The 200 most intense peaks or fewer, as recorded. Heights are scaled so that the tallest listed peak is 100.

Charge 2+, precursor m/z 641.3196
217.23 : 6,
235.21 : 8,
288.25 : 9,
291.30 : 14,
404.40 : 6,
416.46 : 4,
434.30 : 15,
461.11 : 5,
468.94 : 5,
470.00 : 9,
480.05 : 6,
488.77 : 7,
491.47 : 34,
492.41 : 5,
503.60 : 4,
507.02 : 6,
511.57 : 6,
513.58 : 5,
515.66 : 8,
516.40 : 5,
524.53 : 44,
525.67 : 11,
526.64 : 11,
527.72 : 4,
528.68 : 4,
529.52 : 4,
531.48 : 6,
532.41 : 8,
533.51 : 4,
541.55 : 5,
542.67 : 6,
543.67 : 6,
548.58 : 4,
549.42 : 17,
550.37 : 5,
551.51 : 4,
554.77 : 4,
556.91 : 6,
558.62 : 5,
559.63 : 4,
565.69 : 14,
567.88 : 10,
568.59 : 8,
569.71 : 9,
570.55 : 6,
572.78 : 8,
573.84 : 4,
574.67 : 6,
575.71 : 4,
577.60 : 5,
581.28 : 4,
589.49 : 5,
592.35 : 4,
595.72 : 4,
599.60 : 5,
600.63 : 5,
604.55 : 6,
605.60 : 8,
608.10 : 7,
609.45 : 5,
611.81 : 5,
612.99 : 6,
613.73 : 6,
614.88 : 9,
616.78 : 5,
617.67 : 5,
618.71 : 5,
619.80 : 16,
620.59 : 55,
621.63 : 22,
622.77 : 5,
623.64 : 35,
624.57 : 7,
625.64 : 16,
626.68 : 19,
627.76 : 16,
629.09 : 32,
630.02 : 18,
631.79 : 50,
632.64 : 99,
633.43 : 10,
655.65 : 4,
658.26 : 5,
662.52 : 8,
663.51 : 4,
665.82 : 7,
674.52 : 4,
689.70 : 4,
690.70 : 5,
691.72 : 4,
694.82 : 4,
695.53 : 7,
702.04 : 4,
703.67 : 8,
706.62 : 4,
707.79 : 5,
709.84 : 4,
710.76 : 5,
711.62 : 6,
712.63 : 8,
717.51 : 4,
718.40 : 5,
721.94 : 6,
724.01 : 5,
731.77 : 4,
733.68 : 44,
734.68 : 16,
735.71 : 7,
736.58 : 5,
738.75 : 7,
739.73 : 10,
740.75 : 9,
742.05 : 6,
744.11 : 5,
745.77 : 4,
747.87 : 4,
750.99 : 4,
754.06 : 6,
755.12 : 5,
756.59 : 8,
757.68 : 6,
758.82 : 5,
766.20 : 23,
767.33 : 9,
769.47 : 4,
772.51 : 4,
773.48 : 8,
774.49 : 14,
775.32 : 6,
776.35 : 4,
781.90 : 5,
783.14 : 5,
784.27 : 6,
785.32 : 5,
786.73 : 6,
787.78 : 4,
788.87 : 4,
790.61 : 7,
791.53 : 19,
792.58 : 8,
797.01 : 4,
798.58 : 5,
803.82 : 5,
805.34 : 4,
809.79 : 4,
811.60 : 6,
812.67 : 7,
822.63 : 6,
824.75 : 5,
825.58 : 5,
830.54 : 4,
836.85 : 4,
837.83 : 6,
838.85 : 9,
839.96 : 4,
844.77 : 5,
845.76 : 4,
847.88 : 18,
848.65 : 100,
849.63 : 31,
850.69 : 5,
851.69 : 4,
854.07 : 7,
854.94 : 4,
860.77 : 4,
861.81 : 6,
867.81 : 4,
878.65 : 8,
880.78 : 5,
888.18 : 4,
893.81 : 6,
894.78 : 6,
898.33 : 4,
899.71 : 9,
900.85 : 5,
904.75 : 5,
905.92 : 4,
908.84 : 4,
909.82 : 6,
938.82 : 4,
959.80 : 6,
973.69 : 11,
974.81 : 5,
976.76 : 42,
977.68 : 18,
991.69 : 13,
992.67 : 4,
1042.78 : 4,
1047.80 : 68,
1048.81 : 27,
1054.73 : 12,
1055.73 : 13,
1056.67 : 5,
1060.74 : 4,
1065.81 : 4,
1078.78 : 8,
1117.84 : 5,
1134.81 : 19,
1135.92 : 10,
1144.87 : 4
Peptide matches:
- FSAQDLESLSGK (high, 99%)
PTMs: none | Elemental formula: C55H88N14O21 | Calculated mass: 1280.6248 Da | Mass error: -0.2 ppm | Backbone bonds with an ion: 10 of 11 | Observed mass: 1280.625 Da | Stretches of unproven order: G11-K12
Marked peaks:
291.30  y3
404.40  y4
491.47  y5
620.59  y6
733.68  y7
848.65  y8
976.76  y9
1047.80  y10
524.53  y10 2+
1134.81  y11
235.21  b2
434.30  b4
549.42  b5
662.52  b6
791.53  b7
878.65  b8
991.69  b9
1078.78  b10
416.46  b4-H2O
531.48  b5-H2O
532.41  b5-NH3
774.49  b7-NH3
973.69  b9-H2O
1060.74  b10-H2O
632.64  precursor-H2O 2+
492.41  y5 iso1
550.37  b5 iso1
621.63  y6 iso1
663.51  b6 iso1
734.68  y7 iso1
775.32  b7-NH3 iso1
792.58  b7 iso1
849.63  y8 iso1
974.81  b9-H2O iso1
977.68  y9 iso1
992.67  b9 iso1
1048.81  y10 iso1
1135.92  y11 iso1

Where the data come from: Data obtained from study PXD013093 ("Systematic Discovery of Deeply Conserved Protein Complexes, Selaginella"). This one is from Selaginella moellendorffii. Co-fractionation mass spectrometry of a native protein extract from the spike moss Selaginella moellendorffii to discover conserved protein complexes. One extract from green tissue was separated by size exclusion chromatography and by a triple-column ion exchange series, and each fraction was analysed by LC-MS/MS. Sample details: run type: fraction series; material: green tissue; extract: native protein extract, size exclusion chromatography; fraction: SEC fraction 23. For digestion, trypsin was used. Data were collected on Orbitrap Fusion Lumos. The fragment scans are low resolution (about ±0.5 m/z).